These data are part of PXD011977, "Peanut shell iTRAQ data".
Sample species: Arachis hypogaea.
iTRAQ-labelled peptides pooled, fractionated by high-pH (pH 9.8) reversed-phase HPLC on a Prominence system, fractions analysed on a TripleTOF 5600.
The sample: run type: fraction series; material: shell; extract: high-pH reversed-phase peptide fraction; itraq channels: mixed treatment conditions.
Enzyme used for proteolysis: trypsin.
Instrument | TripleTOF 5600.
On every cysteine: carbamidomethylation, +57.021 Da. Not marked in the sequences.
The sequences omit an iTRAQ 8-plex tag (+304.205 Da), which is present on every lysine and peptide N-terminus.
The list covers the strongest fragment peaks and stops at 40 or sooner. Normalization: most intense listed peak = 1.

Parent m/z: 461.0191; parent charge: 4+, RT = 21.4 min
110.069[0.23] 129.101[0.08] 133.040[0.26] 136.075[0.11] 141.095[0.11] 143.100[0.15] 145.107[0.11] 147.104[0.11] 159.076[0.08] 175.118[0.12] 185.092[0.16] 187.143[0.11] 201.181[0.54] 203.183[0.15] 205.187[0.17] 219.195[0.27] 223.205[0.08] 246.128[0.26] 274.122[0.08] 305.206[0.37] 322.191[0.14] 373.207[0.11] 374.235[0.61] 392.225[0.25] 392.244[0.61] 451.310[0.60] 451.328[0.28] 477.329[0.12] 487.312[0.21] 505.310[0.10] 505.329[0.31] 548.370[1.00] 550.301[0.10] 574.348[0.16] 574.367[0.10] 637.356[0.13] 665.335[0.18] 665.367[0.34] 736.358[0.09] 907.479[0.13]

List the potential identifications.
* SLCLEGTLDPK	very high, 99%

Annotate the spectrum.
451.310: y1 | 548.370: y2 | 392.244: b1 | 505.329: b2 | 665.367: b3 | 907.479: b5 | 487.312: b2-H2O | 477.329: a2 | 637.356: a3

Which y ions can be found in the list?
y1 and y2.